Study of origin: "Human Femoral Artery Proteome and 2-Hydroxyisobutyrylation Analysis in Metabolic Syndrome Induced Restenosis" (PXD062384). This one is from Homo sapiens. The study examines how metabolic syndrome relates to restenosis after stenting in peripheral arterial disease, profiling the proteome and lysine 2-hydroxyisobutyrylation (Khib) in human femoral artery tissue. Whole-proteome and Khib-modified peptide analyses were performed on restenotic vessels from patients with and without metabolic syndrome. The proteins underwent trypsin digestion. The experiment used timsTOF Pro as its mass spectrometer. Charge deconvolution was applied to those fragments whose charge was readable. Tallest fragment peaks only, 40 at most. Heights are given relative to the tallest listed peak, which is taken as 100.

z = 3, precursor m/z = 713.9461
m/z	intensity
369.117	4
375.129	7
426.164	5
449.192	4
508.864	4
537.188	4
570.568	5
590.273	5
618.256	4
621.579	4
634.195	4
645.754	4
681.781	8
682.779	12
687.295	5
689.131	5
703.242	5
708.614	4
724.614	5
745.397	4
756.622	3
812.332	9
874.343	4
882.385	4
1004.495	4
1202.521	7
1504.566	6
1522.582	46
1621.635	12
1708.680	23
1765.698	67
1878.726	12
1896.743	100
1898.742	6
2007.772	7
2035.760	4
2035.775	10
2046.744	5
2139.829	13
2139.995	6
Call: NEMGSVC[Carbamidomethyl]C[Carbamidomethyl]SYAGHHTNC[Carbamidomethyl]R - almost certain, 99%
PTMs: carbamidomethylation on C7, carbamidomethylation on C8 and carbamidomethylation on C17; Formula: C82H126N30O30S4; Theoretical neutral mass: 2138.8139 Da; Mass error: +1.2 ppm; Matched intensity: 73%; Bond coverage: 9 of 17
Peak labels: b(3) 375.129; y(3) 449.192; b(6) 618.256; y(11)(2+) 681.781; y(5) 687.295; y(15)-18(2+) 874.343; y(10) 1202.521; y(12)-18 1504.566; y(12) 1522.582; y(13) 1621.635; y(14) 1708.680; y(15) 1765.698; y(16)-18 1878.726; y(16) 1896.743; y(17)-18 2007.772; precursor 2139.829